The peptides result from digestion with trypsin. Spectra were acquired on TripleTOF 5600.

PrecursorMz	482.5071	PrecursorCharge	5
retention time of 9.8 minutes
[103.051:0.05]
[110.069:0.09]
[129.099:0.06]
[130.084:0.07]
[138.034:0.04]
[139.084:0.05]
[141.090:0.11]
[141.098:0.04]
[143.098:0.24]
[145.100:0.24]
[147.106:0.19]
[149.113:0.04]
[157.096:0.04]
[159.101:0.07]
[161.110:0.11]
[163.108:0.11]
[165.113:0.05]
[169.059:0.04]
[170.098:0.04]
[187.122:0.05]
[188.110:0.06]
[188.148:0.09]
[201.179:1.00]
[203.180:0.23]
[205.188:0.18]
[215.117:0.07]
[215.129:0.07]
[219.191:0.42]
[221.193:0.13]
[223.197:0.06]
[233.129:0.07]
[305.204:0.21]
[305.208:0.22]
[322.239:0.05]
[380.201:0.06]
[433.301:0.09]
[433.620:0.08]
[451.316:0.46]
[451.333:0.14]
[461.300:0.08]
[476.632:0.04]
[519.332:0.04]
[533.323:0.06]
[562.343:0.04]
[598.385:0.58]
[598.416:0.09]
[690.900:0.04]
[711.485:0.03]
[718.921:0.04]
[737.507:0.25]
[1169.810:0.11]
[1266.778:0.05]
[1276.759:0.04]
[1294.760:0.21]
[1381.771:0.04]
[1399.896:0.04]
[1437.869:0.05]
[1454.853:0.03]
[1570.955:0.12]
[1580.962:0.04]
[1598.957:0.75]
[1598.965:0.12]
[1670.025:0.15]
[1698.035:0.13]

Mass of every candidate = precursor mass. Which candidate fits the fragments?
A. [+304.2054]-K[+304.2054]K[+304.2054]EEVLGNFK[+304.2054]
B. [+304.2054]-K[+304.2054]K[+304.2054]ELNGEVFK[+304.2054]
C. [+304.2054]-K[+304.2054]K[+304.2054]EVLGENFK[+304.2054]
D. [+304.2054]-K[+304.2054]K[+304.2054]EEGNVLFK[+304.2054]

Pick D, [+304.2054]-K[+304.2054]K[+304.2054]EEGNVLFK[+304.2054]. Matched b and y ions: 6 for A, 5 for B, 5 for C and 9 for D.

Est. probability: 99%
Ion assignments:
mz,ion
598.385,y(2)
451.316,y(1)
737.507,b(1)
1670.025,a(7)
1698.035,b(7)
1570.955,a(6)
1598.965,b(6)
1169.810,b(2)
433.620,b(3) 3+
1580.962,b(6)-H2O
476.632,b(4) 3+
711.485,y(3)